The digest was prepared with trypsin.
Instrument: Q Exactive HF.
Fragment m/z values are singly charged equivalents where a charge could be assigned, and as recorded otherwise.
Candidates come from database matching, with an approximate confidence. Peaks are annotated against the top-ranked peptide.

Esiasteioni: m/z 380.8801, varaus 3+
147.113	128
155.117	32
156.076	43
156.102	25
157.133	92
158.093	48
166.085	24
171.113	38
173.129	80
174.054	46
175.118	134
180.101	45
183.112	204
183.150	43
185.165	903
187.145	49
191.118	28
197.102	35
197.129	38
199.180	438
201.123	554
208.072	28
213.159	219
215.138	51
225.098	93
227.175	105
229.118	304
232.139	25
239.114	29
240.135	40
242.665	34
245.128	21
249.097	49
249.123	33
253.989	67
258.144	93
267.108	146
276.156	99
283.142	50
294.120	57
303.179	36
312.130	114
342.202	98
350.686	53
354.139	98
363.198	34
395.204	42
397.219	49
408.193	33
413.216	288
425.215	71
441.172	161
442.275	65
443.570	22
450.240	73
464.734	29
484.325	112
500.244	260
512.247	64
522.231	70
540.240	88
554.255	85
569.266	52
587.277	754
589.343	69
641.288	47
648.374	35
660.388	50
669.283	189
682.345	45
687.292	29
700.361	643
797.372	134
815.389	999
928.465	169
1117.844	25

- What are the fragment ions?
  y(1) = 147.113; internal-LS-CO = 173.129; internal-LS-H2O = 183.112; a(2) = 185.165; internal-SH-CO = 197.102; internal-LL-CO = 199.180; internal-LS = 201.123; b(2) = 213.159; internal-SH = 225.098; internal-LL = 227.175; internal-LD = 229.118; internal-HE-CO = 239.114; internal-HE-H2O = 249.097; y(2)-H2O = 258.144; internal-HE = 267.108; y(2) = 276.156; internal-SSH-H2O = 294.120; internal-SSH = 312.130; internal-LLD = 342.202; y(6)++ = 350.686; internal-SHE = 354.139; y(3)-H2O = 395.204; y(7)++ = 408.193; y(3) = 413.216; internal-LSSH = 425.215; internal-SSHE = 441.172; y(8)++ = 464.734; y(4) = 500.244; y(5)-H2O = 569.266; y(5) = 587.277; y(6)-H2O = 682.345; y(6) = 700.361; y(7)-H2O = 797.372; y(7) = 815.389; y(8) = 928.465

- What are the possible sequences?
  VLLDLSSHEK
Chance of being right: 99%